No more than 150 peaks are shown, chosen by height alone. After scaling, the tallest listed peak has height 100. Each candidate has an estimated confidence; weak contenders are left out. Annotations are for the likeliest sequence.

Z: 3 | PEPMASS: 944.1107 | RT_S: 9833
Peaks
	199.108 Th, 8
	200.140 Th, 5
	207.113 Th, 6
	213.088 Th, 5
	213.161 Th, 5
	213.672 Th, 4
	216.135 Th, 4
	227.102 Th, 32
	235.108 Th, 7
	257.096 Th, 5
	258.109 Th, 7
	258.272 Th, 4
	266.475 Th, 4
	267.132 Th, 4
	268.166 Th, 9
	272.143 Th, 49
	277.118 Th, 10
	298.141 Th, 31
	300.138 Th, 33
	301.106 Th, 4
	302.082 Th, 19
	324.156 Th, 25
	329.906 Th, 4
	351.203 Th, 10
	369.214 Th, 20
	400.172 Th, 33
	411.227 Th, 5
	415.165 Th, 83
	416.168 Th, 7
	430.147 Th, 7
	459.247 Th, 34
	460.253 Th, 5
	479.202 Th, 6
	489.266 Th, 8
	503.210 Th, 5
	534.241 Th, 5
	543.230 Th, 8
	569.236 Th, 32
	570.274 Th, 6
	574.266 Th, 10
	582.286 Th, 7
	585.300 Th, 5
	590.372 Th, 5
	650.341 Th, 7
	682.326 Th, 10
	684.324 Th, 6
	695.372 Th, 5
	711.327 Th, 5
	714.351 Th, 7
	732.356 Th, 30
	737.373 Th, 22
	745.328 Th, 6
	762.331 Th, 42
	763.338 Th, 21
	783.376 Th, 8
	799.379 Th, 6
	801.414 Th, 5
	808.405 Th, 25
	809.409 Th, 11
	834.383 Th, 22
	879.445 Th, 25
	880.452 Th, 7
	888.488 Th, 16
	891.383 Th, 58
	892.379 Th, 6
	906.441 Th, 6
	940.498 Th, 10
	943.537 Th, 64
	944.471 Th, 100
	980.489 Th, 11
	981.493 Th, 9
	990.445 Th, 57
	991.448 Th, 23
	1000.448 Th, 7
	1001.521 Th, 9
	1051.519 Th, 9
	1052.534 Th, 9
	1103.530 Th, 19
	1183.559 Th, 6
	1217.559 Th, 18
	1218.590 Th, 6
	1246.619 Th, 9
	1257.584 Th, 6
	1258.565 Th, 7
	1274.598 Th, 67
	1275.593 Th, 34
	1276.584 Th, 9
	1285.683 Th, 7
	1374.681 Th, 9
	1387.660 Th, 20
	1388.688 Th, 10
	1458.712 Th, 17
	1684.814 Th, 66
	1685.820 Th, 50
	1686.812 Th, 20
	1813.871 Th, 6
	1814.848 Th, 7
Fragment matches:
mz,ion
459.247,y(3) +FHR
574.266,y(4) +D
762.331,y(6) +GM
891.383,y(7) +E
990.445,y(8) +V
1103.530,y(9) +L
1217.559,y(10) +N
1274.598,y(11) +G
1387.660,y(12) +L
1458.712,y(13) +A
1684.814,y(15) +PE
1813.871,y(16) +E
300.138,b(2) +(+26)-IC(cam)
415.165,b(3) +D
569.236,b(5) +PG
682.326,b(6) +L
783.376,b(7) +T
1257.584,y(11)-NH3
834.383,y(15)-NH3^2
272.143,a(2)
199.108,internal EP-CO
207.113,internal SF-CO
213.088,internal DP
213.161,internal LV
227.102,internal EP
235.108,internal SF
268.166,internal PGL
277.118,internal FE
298.141,internal PEA
369.214,internal PGLT
411.227,internal PEAL
582.286,internal PEALGN
416.168,b(3) M+1
460.253,y(3) M+1
763.338,y(6) M+1
892.379,y(7) M+1
991.448,y(8) M+1
1275.593,y(11) M+1
1685.820,y(15) M+1
1686.812,y(15) M+2
Candidates, best first: {"(+26)-IC(cam)DPGLTSFEPEALGNLVEGMDFHR": 0.90}
Theoretical neutral mass: 2829.3102 Da; Precursor error: +0.0 ppm; Share of listed intensity explained: 59%; Bond coverage: 17 of 24; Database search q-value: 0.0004; Source protein: Calcium/calmodulin-dependent protein kinase type II subunit beta (Camk2b, P28652); Protein positions: 436-460; Taxon: Mus musculus; Measured neutral mass: 2829.310 Da; Order not shown by the fragments: I1-C2, P4-G5, S8-F9, P11-E12, G20-M21, F23-R25

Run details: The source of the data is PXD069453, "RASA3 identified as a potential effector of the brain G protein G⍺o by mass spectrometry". The sample was taken from Mus musculus. Enzyme used for proteolysis: trypsin. Setup: Q Exactive Plus, HCD.